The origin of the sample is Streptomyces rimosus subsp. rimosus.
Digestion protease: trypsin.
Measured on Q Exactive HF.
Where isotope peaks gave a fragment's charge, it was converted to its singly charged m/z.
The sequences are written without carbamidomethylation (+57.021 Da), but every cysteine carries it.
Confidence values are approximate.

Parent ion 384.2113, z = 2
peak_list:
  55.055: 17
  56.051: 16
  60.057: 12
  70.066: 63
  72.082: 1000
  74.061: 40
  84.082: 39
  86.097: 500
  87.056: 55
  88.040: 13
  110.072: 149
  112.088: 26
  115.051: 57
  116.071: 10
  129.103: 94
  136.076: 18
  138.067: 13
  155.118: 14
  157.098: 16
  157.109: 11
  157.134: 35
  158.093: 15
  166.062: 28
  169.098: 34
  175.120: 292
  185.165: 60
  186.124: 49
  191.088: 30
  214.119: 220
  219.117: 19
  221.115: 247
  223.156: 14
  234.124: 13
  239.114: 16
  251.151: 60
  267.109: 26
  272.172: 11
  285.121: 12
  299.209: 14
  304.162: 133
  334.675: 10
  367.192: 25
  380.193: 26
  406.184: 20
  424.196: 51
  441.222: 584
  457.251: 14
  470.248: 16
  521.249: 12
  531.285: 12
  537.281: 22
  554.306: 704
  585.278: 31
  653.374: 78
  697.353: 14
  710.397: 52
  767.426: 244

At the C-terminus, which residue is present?
R (arginine).

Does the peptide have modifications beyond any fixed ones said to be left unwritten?
None to report.

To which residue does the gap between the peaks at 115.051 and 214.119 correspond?
Observed difference: 99.068. Matching residue: valine (V). Residue mass: 99.068.

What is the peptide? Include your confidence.
GGVIHER
Confidence in the match: 0.90
Alternative assignments: GGVLHER - 0.05
I/L variants: identical fragment masses.

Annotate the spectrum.
imm(V) 72.082, y4 554.306, y3 441.222, imm(L/I) 86.097, y1 175.120, b3 214.119, imm(H) 110.072, y2 304.162, internal GV-CO 129.103, y5 653.374, internal IH 251.151, b2 115.051, a2 87.056, y6 710.397, y3-NH3 424.196, a3 186.124, imm(R-NH3) 112.088, internal IHE 380.193, internal HE 267.109, y4-NH3 537.281, internal HE-CO 239.114, internal GV 157.098, y1-NH3 158.093, internal IH-CO 223.156, y1-H2O 157.109

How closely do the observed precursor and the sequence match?
The theoretical m/z is 384.2116, which gives an error of -0.7 ppm.

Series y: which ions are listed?
y1, y2, y3, y4, y5 and y6.

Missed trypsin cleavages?
Zero.